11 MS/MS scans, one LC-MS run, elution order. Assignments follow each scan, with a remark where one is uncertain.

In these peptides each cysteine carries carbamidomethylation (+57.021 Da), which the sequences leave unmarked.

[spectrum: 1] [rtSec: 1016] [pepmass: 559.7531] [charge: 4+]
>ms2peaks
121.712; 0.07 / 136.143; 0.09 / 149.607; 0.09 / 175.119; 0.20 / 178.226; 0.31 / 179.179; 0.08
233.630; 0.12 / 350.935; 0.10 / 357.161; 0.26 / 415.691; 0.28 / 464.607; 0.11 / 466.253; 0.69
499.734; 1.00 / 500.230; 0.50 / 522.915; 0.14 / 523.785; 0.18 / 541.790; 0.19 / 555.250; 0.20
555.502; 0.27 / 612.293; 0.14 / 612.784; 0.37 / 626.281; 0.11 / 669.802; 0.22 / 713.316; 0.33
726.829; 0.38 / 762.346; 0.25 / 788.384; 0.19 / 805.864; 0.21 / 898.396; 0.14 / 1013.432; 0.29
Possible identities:
1) RRECNNPAPQN[Deamidated]GGASCPGHR	85%
Elemental formula: C86H138N36O31S2
Precursor neutral mass: 2234.983 Da
Explained peaks:
mz,ion
175.12,y1
233.63,y4(2+)
357.16,y6(2+)
415.69,b6(2+)
466.25,y4
499.73,b8(2+)
555.25,precursor-18(4+)
555.50,precursor-17(4+)
612.29,b10(2+)
626.28,y5
669.80,b11(2+)
713.32,y6
726.83,b13(2+)
762.35,b14(2+)
805.86,b15(2+)
898.40,y9
1013.43,y10

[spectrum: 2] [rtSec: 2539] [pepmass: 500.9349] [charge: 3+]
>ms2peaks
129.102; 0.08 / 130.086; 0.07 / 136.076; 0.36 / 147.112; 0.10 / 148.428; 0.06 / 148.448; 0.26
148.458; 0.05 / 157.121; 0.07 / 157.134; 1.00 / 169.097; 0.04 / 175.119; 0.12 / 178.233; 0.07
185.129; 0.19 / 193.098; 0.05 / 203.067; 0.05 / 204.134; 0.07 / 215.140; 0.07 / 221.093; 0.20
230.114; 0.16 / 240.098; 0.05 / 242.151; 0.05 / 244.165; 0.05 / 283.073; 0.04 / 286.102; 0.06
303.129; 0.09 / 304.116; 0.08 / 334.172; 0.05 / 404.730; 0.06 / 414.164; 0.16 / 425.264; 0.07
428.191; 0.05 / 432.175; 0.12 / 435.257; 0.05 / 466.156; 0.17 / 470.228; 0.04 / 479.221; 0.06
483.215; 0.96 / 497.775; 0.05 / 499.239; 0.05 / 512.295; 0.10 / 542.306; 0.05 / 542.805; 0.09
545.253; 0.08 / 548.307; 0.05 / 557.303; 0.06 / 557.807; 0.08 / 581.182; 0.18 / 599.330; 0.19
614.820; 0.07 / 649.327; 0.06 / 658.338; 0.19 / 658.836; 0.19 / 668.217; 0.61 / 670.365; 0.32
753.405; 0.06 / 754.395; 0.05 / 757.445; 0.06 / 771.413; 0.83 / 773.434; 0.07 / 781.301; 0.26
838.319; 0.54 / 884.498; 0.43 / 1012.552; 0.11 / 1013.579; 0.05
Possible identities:
1) AISDTQITASSHLR selected as M+1	99%
Elemental formula: C62H106N20O23
Precursor neutral mass: 1499.783 Da (M+1 peak)
Explained peaks:
mz,ion
157.13,a2
175.12,y1
185.13,b2
244.17,a3
286.10,SDT-18 internal
304.12,SDT internal
425.26,y3
432.18,SDTQ internal
470.23,b5-18
497.78,y9-18(2+)
512.30,y4
557.30,y10(2+)
557.81,y10(2+) M+1
599.33,y5
614.82,y11(2+)
649.33,y12-18(2+)
658.34,y12(2+)
658.84,y12(2+) M+1
670.37,y6
753.41,y7-18
771.41,y7
884.50,y8
1012.55,y9

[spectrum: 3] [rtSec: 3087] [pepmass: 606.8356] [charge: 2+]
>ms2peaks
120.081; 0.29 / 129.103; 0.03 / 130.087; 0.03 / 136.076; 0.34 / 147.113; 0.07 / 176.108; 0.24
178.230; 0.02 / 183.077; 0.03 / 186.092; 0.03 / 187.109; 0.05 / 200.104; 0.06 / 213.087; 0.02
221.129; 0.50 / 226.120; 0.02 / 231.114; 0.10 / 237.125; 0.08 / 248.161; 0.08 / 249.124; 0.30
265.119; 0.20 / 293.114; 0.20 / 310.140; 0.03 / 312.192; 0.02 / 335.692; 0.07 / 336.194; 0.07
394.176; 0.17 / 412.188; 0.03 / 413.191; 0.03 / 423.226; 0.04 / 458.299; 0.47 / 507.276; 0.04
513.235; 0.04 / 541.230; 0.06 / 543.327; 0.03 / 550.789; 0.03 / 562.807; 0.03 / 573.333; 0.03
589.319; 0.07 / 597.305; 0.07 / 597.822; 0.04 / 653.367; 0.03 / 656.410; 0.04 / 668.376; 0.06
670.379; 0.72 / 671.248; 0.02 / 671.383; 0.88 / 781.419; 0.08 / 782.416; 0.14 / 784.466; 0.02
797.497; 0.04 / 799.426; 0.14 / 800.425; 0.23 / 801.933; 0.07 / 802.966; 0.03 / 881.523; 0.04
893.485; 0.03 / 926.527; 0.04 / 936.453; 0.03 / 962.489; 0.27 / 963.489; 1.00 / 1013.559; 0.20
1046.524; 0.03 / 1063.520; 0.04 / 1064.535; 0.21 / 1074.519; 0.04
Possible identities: none found
Precursor neutral mass: 1211.657 Da

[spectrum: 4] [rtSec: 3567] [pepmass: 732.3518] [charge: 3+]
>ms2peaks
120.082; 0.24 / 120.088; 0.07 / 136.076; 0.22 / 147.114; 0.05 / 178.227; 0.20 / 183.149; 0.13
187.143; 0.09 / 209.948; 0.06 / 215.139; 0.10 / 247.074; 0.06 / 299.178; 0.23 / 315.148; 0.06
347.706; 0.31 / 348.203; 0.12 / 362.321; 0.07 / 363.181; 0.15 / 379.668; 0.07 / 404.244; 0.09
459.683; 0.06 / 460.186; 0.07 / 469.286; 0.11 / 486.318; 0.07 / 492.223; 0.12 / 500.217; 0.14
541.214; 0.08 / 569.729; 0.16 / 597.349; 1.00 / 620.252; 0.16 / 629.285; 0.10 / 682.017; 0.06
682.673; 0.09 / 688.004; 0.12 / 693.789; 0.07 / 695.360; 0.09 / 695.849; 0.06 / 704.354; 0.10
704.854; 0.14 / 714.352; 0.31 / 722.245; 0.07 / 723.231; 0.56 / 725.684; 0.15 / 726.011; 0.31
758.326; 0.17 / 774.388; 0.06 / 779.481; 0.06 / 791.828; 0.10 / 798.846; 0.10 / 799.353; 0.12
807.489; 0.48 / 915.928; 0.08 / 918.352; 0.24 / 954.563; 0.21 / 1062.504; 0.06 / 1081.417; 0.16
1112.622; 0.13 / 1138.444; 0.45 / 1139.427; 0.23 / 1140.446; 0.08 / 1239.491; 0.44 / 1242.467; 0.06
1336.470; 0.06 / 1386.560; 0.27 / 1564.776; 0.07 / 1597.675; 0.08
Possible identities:
1) RGIAAQPLFTGYCEHEGRM selected as M+2	99%
Elemental formula: C94H145N29O28S2
Precursor neutral mass: 2194.034 Da (M+2 peak)
Explained peaks:
mz,ion
120.08,F immonium
136.08,Y immonium
299.18,b6(2+)
315.15,y5(2+)
347.71,b7(2+)
363.18,y3
379.67,y6(2+)
404.24,b8(2+)
459.68,y7(2+)
460.19,y7(2+) M+1
469.29,b5
492.22,y4
541.21,y8(2+)
569.73,y9(2+)
597.35,b6
620.25,y10(2+)
629.29,y5
693.79,y11(2+)
725.68,precursor-18(3+)
726.01,precursor-17(3+)
758.33,y6
798.85,y13(2+)
799.35,y13(2+) M+1
807.49,b8
915.93,b16(2+)
918.35,y7
954.56,b9
1081.42,y8
1112.62,b11
1138.44,y9
1239.49,y10
1386.56,y11
1564.78,b14

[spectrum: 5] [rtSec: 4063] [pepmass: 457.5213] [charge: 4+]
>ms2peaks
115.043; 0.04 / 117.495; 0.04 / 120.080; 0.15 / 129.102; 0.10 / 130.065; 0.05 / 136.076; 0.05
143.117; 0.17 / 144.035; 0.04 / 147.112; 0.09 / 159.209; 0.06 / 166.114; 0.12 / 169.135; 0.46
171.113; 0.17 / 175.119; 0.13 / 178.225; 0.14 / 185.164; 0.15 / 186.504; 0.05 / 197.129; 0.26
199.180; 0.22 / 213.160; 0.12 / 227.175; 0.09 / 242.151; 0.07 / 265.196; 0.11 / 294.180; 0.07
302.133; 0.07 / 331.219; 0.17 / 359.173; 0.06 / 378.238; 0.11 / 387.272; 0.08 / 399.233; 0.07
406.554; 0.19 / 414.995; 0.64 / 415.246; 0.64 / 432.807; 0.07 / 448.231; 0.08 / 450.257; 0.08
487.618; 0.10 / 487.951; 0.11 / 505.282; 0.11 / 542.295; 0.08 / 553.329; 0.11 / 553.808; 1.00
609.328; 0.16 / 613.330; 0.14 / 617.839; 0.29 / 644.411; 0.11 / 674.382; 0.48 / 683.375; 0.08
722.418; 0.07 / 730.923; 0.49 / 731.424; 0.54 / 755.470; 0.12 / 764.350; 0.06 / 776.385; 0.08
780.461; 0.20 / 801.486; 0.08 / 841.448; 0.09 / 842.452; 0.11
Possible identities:
1) VAPVLLQPHLEALDRR	75%
Precursor neutral mass: 1826.056 Da
Explained peaks:
mz,ion
143.12,a2
166.11,y2(2+)
169.14,PV-28 internal
171.11,b2
175.12,y1
185.16,VL-28 internal
197.13,PV internal
199.18,LL-28 internal
213.16,VL internal
227.18,LL internal
242.15,LQ internal
331.22,y2
415.00,y14(4+)
415.25,y14(4+) M+1
487.62,y12(3+)
487.95,y12(3+) M+1
505.28,y8(2+)
553.81,y9(2+)
609.33,y10-17(2+)
617.84,y10(2+)
674.38,y11(2+)
722.42,y12-17(2+)
730.92,y12(2+)
731.42,y12(2+) M+1
780.46,y13(2+)
801.49,b8-17

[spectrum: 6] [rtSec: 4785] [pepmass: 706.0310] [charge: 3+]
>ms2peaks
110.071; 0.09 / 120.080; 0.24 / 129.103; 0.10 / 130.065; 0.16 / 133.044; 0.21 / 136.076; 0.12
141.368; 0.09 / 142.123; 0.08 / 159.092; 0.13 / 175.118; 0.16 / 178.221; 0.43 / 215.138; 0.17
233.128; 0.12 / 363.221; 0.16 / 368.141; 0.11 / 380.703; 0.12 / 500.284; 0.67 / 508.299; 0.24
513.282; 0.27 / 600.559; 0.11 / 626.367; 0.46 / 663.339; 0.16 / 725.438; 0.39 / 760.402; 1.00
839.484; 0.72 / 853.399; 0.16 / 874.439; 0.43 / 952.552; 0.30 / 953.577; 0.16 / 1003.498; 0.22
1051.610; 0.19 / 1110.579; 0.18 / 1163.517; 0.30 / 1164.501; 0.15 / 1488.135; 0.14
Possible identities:
1) HLYVLVNLCENPYPIDR selected as M+1	99%
Elemental formula: C96H147N25O27S
Precursor neutral mass: 2115.071 Da (M+1 peak)
Explained peaks:
mz,ion
110.07,H immonium
133.04,C(cam) immonium
136.08,Y immonium
175.12,y1
363.22,b6(2+)
380.70,y6(2+)
500.28,y4
513.28,b4
626.37,b5
663.34,y5
725.44,b6
760.40,y6
839.48,b7
874.44,y7
952.55,b8
1003.50,y8
1163.52,y9

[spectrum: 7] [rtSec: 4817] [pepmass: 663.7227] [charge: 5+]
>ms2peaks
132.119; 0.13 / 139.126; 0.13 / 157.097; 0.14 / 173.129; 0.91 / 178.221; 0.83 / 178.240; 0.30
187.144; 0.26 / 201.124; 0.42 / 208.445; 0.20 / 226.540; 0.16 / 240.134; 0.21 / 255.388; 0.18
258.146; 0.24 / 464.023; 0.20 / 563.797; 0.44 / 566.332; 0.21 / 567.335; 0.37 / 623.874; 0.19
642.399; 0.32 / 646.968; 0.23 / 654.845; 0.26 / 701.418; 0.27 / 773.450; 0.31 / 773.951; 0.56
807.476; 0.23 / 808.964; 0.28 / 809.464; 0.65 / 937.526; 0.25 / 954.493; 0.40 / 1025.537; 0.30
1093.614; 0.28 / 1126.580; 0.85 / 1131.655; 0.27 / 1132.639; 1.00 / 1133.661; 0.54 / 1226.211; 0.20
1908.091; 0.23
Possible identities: unassigned
Precursor neutral mass: 3313.577 Da

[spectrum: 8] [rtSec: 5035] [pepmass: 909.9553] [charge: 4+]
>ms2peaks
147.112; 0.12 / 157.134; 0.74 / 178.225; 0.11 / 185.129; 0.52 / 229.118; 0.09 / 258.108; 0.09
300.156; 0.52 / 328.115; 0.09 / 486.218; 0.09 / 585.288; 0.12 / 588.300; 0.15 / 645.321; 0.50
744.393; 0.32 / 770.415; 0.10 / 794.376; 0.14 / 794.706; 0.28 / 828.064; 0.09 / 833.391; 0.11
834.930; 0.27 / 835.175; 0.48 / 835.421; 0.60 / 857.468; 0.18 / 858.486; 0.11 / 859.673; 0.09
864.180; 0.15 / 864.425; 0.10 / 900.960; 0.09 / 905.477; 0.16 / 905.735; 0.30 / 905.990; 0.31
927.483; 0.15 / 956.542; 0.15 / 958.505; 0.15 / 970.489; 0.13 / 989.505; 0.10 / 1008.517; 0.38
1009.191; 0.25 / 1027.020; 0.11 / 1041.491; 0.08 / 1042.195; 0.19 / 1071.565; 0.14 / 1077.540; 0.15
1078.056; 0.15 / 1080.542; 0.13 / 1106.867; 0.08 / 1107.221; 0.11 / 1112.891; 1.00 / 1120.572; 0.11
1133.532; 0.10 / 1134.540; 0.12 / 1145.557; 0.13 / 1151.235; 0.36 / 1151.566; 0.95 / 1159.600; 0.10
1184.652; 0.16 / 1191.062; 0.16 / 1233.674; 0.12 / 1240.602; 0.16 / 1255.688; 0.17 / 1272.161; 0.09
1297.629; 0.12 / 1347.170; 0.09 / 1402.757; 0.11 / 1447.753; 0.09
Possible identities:
1) ALDPDTGPNTLHSYTLSPSEHFALDVIVGPDQTK selected as M+1	98%
Elemental formula: C161H247N41O55
Precursor neutral mass: 3635.792 Da (M+1 peak)
Explained peaks:
mz,ion
147.11,y1
157.13,a2
185.13,b2
229.12,LD internal
300.16,b3
328.12,DPD internal
588.30,y5
645.32,y6
744.39,y7
770.42,y14(2+)
794.38,b22(3+)
794.71,b22(3+) M+1
834.93,y15(2+)
857.47,y8
956.54,y9
970.49,y18(2+)
989.51,y27(3+)
1008.52,y28(3+)
1027.02,y19(2+)
1042.20,y29(3+)
1071.57,y10
1077.54,y20(2+)
1080.54,y30(3+)
1112.89,y31(3+)
1151.24,y32(3+)
1151.57,y32(3+) M+1
1184.65,y11
1191.06,b22(2+)
1255.69,y12
1402.76,y13

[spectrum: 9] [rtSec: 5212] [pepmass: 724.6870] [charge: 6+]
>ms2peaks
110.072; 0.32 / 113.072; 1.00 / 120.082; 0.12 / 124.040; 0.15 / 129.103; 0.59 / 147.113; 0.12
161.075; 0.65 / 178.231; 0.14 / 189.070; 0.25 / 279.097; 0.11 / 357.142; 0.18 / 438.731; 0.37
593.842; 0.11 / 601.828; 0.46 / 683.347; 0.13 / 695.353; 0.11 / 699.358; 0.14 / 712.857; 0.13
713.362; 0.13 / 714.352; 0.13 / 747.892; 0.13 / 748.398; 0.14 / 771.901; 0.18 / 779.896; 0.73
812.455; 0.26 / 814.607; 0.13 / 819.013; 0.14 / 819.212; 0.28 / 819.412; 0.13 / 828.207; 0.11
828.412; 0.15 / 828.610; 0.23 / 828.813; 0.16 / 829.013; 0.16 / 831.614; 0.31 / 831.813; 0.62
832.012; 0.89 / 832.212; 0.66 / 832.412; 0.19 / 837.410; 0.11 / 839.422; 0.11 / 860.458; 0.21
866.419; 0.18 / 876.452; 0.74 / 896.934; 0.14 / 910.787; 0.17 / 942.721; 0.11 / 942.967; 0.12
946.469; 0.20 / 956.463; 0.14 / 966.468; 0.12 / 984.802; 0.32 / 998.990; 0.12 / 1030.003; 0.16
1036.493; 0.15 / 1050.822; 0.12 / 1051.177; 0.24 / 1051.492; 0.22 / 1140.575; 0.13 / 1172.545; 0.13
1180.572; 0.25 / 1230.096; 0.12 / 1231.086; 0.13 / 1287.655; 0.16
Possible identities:
1) GMSAQTHGLLGQFFHPFDFQVSDVHPGSDPTKPDATM[Oxidation]VVK selected as M+1	55%
Precursor neutral mass: 4342.078 Da (M+1 peak)
Explained peaks:
mz,ion
110.07,H immonium
120.08,F immonium
129.10,y1-18
147.11,y1
161.08,a2
189.07,b2
357.14,PGSD internal
438.73,y8(2+)
601.83,y11(2+)
699.36,y20(3+)
747.89,y15-64(2+)
748.40,y15-64(2+) M+1
779.90,y15(2+)
812.46,y8-64
839.42,y16-18(2+)
876.45,y8
910.79,y25(3+)
946.47,y18-18(2+)
956.46,y26(3+)
998.99,y19(2+)
1036.49,b11-17
1051.49,b19-17(2+)

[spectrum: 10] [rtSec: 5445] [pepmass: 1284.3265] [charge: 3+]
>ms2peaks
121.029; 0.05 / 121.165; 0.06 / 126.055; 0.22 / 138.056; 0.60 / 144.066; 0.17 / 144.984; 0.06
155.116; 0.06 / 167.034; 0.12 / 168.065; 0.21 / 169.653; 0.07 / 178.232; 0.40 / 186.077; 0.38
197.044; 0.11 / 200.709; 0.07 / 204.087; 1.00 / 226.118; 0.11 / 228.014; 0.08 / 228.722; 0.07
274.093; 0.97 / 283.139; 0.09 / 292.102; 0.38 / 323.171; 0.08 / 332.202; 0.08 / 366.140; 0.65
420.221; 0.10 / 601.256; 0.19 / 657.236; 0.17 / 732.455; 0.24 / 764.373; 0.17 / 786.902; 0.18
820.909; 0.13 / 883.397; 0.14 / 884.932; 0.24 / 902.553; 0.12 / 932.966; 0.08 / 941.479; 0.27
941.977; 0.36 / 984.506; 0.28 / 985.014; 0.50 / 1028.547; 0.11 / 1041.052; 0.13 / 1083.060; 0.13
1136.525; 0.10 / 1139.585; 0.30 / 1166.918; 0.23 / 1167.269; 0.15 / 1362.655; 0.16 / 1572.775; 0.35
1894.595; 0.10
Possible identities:
1) GREEEPGQAGAAFQVLQLPQGLPIQVDSEDGVLSTGR selected as M+2	90%
Elemental formula: C165H266N48O58
Precursor neutral mass: 3849.958 Da (M+2 peak)
Explained peaks:
mz,ion
283.14,PGQ internal
420.22,y4
601.26,b5
764.37,b15(2+)
786.90,y15(2+)
820.91,b16(2+)
883.40,b8
884.93,b17(2+)
932.97,b18-17(2+)
941.48,b18(2+)
941.98,b18(2+) M+1
984.51,y19(2+)
985.01,y19(2+) M+1
1041.05,y20(2+)
1362.66,y13
1572.78,y15

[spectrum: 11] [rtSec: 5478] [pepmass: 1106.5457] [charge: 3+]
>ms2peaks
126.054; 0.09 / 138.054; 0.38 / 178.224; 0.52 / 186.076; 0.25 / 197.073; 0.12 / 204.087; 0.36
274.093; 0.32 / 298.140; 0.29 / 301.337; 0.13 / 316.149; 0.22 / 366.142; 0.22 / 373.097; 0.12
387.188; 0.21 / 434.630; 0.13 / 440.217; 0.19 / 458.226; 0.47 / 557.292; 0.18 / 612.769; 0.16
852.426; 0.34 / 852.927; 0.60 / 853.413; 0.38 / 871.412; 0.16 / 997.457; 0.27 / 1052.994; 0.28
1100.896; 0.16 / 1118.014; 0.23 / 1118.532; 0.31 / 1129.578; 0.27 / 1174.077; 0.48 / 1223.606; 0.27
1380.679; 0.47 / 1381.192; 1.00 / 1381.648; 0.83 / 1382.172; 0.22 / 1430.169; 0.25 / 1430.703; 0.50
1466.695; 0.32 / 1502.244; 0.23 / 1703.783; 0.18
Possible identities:
1) DTVAAVGEQVLLQCEPPWGHPEPTVSWWK selected as M+1	90%
Elemental formula: C152H222N38O44S
Precursor neutral mass: 3316.615 Da (M+1 peak)
Explained peaks:
mz,ion
298.14,b3-18
316.15,b3
387.19,b4
440.22,b5-18
458.23,b5
557.29,b6
852.43,y14(2+)
852.93,y14(2+) M+1
853.41,b9-18
871.41,b9
1129.58,y9
1174.08,y19(2+)
1223.61,y20(2+)
1380.68,y23(2+)
1381.19,y23(2+) M+1

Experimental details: The peptides result from digestion with trypsin. Peptides were fragmented with HCD and the spectra were recorded on Orbitrap Fusion Lumos.